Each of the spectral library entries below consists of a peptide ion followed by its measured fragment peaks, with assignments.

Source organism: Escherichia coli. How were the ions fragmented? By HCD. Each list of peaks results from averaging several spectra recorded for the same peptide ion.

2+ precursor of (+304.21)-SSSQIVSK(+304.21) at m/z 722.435
[139.087, 195]
[141.093, 159]
[141.103, 191]
[143.100, 291]
[145.100, 309]
[145.110, 246]
[147.109, 274]
[149.117, 216]
[157.096, 138]
[159.104, 157]
[161.111, 90]
[163.098, 226]
[163.111, 187]
[165.118, 86]
[166.103, 296]
[188.110, 72]
[201.184, 1000]
[203.183, 313]
[205.190, 265]
[219.194, 790]
[221.195, 250]
[223.201, 243]
[305.209, 372] [whole tag]
[323.220, 195]
[374.231, 85]
[376.247, 72]
[392.240, 248] [b1]
[451.317, 370] [y1]
[538.354, 283] [y2]
[637.414, 187] [y3]
[691.847, 73]
[694.364, 355] [b4]
[695.378, 172] [b4 isotope]
[713.423, 184] [p-H2O++]
[807.454, 284] [b5]
[906.513, 172] [b6]
[1052.615, 72] [y7]
[1139.655, 498]
[1225.652, 139]
[1301.730, 78]
Est. probability: 99%

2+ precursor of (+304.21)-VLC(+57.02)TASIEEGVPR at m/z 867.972
[139.087, 114]
[141.094, 87]
[141.103, 86]
[143.100, 178]
[145.100, 174]
[145.111, 125]
[147.109, 176]
[149.117, 114]
[163.099, 82]
[163.112, 84]
[166.102, 123]
[175.120, 206] [y1]
[201.184, 306]
[203.185, 71]
[205.191, 115]
[219.194, 186]
[221.195, 57]
[255.146, 318] [y2-NH3]
[259.095, 66] [internal EE]
[261.102, 76]
[272.173, 265] [y2]
[304.228, 107]
[305.210, 285] [whole tag]
[376.286, 194] [a1]
[404.280, 1000] [b1]
[428.263, 352] [y4]
[517.364, 226] [b2]
[557.307, 194] [y5]
[677.396, 58] [b3]
[686.351, 72] [y6]
[886.465, 112] [y8]
[957.503, 131] [y9]
[1058.554, 163] [y10]
[1218.585, 328] [y11]
[1331.669, 697] [y12]
[1430.738, 643]
[1516.750, 100]
[1590.846, 74]
[1592.844, 98]
[1594.830, 68]
Est. probability: 99%

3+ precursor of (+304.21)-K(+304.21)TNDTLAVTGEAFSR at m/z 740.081
[139.087, 104]
[143.100, 170]
[145.101, 224]
[147.109, 165]
[163.098, 119]
[163.112, 136]
[166.102, 263]
[175.120, 352] [y1]
[201.184, 646]
[203.184, 142]
[205.191, 182]
[219.194, 449]
[221.195, 108]
[223.202, 109]
[245.125, 133] [y2-NH3]
[305.211, 173] [whole tag]
[369.259, 412] [b1++]
[476.804, 200] [b3++]
[480.258, 313] [y4]
[534.318, 1000] [b4++]
[562.832, 152]
[570.845, 107]
[575.837, 238] [b5-H2O++]
[584.843, 431] [b5++]
[627.388, 168]
[641.385, 390] [b6++]
[666.322, 298] [y6]
[676.904, 479] [b7++]
[726.437, 123] [b8++]
[734.412, 141] [p-NH3+++]
[763.426, 111]
[767.371, 624] [y7]
[866.440, 367] [y8]
[937.477, 482] [y9]
[957.518, 192]
[1029.564, 131]
[1038.569, 116]
[1050.564, 163] [y10]
[1151.611, 332] [y11]
[1481.731, 155] [y14]
Est. probability: 99%